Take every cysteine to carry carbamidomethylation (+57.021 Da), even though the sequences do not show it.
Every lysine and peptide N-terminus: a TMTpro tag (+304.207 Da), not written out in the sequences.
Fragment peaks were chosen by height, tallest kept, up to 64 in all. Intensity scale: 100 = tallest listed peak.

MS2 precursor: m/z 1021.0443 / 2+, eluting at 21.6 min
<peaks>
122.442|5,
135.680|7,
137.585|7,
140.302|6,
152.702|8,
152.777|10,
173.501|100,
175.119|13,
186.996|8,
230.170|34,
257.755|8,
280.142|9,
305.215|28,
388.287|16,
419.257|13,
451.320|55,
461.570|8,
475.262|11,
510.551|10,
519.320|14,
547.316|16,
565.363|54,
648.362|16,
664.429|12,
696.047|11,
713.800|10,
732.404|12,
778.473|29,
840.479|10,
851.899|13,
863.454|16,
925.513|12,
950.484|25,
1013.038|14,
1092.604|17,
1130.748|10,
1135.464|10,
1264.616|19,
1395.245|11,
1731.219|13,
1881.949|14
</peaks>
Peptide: NQTTNSPTDNVNK (99%)
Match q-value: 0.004
Residues the ladder does not order: T4-N5, P7-D9
Ions assigned: y1 451.320, y2 565.363, y4 778.473, tag ion 305.215, b6 950.484, b5 863.454, b3 648.362, b2 547.316, a2 519.320, b1 419.257, y3 664.429

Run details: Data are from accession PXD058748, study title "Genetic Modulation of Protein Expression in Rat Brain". Taxonomy: Rattus norvegicus. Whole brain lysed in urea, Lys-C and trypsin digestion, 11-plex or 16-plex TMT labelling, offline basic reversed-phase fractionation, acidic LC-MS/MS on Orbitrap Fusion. Experimental condition: material: whole brain. Proteolysis: trypsin. Fragmentation by HCD; spectra measured on Orbitrap Fusion.